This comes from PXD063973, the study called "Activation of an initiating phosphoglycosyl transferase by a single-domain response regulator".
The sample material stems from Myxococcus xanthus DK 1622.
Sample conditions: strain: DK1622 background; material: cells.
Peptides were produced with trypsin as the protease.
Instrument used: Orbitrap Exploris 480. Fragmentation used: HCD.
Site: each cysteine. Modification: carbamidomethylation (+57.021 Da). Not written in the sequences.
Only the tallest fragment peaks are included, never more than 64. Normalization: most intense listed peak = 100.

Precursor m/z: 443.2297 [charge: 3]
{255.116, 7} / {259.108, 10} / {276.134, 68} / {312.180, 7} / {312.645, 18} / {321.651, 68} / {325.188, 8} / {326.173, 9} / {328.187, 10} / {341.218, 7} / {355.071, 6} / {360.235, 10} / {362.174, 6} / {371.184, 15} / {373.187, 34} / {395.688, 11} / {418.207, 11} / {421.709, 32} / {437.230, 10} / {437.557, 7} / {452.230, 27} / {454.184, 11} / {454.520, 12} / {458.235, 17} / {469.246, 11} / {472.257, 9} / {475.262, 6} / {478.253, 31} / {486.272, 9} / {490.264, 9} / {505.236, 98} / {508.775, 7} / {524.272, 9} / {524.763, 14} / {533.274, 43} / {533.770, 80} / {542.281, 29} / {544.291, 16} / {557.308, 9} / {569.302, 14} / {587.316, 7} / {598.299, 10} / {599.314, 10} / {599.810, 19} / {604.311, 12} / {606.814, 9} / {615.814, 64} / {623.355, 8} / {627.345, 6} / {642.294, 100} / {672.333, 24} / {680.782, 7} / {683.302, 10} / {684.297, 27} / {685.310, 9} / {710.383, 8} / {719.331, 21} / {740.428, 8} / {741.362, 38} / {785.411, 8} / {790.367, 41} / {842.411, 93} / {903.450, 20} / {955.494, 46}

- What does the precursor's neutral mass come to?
  By the relation M = (m/z − 1.00728) × 3, M is 1326.667 Da.

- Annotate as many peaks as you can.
  418.207 y3 +QDR; 505.236 y4 +S; 642.294 y5 +H; 321.651 y5^2; 741.362 y6 +V; 371.184 y6^2; 842.411 y7 +T; 421.709 y7^2; 955.494 y8 +I; 478.253 y8^2; 542.281 y9^2 +Q; 615.814 y10^2 +F; 373.187 b3 +PFQ; 486.272 b4 +I; 587.316 b5 +T; 312.645 y5-H2O^2; 533.274 y9-H2O^2; 533.770 y9-NH3^2; 606.814 y10-H2O^2; 469.246 b4-NH3; 569.302 b5-H2O; 437.230 parent-H2O^3; 437.557 parent-NH3^3; 276.134 int FQ; 490.264 int FQIT

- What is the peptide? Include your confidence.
  PFQITVHSQDR
Confidence: near certain
Another precursor seems to contribute: LQALLADEDGRK, charge 3, m/z 443.58; its peaks: 360.235 y3; 475.262 y4; 719.331 y6; 790.367 y7; 903.450 y8